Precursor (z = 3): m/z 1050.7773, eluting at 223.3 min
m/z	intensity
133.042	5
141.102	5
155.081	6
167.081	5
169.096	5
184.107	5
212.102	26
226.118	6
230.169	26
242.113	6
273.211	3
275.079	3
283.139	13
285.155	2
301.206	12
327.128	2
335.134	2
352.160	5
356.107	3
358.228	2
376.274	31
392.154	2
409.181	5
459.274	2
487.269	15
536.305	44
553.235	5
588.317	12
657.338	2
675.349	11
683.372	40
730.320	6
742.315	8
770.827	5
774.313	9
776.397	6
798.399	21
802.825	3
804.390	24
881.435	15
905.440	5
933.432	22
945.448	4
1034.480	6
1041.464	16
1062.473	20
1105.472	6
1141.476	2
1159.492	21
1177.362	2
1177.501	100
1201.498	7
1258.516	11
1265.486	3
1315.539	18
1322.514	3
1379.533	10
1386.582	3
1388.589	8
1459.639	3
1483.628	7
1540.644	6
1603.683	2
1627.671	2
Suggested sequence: (tmt)-AGETSEEEDPNASGPAGGC(cam)C(cam)M(ox)DFC(cam)K(tmt)
Reliability: very strong, 99%
Other contenders: -
Mass error: +0.4 ppm
Cleavages seen: 21 of 24
Species: Chlamydomonas reinhardtii
Neutral mass: 3149.310 Da
Order taken from the database: P10-N11, P15-A16, C20-M21
Matched peaks: b9 1177.501; y2 536.305; y3 683.372; y1 376.274; int PN 212.102; intact tag 230.169; b6 804.390; b7 933.432; y4 798.399; b9-H2O 1159.492; b8 1062.473; y9-CH4SO 1315.539; y6-CH4SO 1041.464; b3 487.269; y5-CH4SO 881.435; int PNA 283.139; b4 588.317; b1 301.206; y8-CH4SO 1258.516; b5 675.349; y9 1379.533; y11^2+ 774.313; b11 1388.589; y11-CH4SO^2+ 742.315; y11-CH4SO 1483.628; y7-CH4SO 1201.498; y12-CH4SO 1540.644; int GPA 226.118; int SGP 242.113; y6 1105.472; a8 1034.480; int GP 155.081; a6 776.397; int PN-CO 184.107; y6^2+ 553.235; immonium C(cam) 133.042; y12-CH4SO^2+ 770.827; a7 905.440; int PA 169.096; int PA-CO 141.102; y12^2+ 802.825; b12 1459.639; y8 1322.514; int GGC(cam) 275.079; a1 273.211; y10-CH4SO 1386.582; y7 1265.486; b2 358.228; a3 459.274; b14 1603.683; int DPN 327.128; y13-CH4SO 1627.671; b5-H2O 657.338

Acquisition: Organism of origin: Chlamydomonas reinhardtii. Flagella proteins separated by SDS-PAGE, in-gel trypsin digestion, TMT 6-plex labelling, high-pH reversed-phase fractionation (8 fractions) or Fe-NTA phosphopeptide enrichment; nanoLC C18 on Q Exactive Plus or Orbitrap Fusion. Conditions of this sample: method: TMT 6-plex, Q Exactive Plus. Proteolytic enzyme: trypsin. Spectra were acquired by HCD fragmentation.